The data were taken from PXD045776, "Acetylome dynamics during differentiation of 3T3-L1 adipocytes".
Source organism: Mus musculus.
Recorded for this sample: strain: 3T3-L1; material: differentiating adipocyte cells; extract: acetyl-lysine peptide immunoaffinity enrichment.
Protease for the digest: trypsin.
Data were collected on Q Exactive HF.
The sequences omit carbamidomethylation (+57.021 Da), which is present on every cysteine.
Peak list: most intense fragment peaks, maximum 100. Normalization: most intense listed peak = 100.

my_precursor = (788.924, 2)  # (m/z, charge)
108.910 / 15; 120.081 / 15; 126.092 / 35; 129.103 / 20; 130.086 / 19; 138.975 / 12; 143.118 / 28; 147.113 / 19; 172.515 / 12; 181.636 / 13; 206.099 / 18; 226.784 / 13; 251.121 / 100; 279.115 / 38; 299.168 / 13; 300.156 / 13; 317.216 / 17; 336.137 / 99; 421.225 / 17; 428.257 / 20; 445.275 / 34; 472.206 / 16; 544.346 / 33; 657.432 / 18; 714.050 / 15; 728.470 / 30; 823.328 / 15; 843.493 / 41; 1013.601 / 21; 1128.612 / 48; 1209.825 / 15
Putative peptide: MFGIDK[Acetyl]DAIVQAVK
Estimated probability: 0.99
Modified residues: acetylation on K6
Chemical formula: C71H117N17O21S
Calculated mass: 1575.8331 Da
Explained intensity: 81%
Measured neutral mass: 1575.833 Da
Stretches of unproven order: M1-F2, A12-V13
Fragment ions: 147.113 is y_1, 317.216 is y_3, 445.275 is y_4, 544.346 is y_5, 657.432 is y_6, 728.470 is y_7, 843.493 is y_8, 1013.601 is y_9, 1128.612 is y_10, 279.115 is b_2, 336.137 is b_3, 129.103 is y_1-H2O, 130.086 is y_1-NH3, 428.257 is y_4-NH3, 251.121 is a_2, 300.156 is internal DAI, 472.206 is internal DK[Acetyl]DA, 120.081 is imm F, 126.092 is imm K(ac)-NH3, 143.118 is imm K(ac)